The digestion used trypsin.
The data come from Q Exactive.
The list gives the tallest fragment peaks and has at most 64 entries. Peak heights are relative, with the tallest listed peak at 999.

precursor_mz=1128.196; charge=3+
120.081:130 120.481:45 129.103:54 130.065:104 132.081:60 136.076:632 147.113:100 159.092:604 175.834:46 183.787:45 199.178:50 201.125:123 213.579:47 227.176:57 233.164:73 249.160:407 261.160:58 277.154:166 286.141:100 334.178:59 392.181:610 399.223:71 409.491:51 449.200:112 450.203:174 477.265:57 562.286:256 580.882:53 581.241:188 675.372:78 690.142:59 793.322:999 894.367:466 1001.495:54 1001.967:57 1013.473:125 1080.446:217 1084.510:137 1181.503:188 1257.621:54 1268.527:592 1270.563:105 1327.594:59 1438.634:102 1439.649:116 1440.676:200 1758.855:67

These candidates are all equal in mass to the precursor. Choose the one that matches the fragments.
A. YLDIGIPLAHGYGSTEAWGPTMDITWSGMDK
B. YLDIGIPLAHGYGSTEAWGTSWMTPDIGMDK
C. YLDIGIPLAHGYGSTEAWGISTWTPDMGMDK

Option C: YLDIGIPLAHGYGSTEAWGISTWTPDMGMDK. b and y ions with a match: 10 for A, 10 for B and 16 for C.

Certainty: high
Ions assigned: [(129.103, "y1-H2O"), (136.076, "imm. Y"), (147.113, "y1"), (159.092, "imm. W"), (201.125, "int. IS"), (249.160, "a2"), (277.154, "b2"), (286.141, "int. DIG"), (392.181, "b3"), (399.223, "int. LDIG"), (450.203, "y4"), (562.286, "b5"), (581.241, "y5"), (675.372, "b6"), (793.322, "y7"), (894.367, "y8"), (1001.495, "b19 2+"), (1080.446, "y9"), (1181.503, "y10"), (1268.527, "y11"), (1438.634, "y13"), (1439.649, "y27 2+"), (1758.855, "b17")]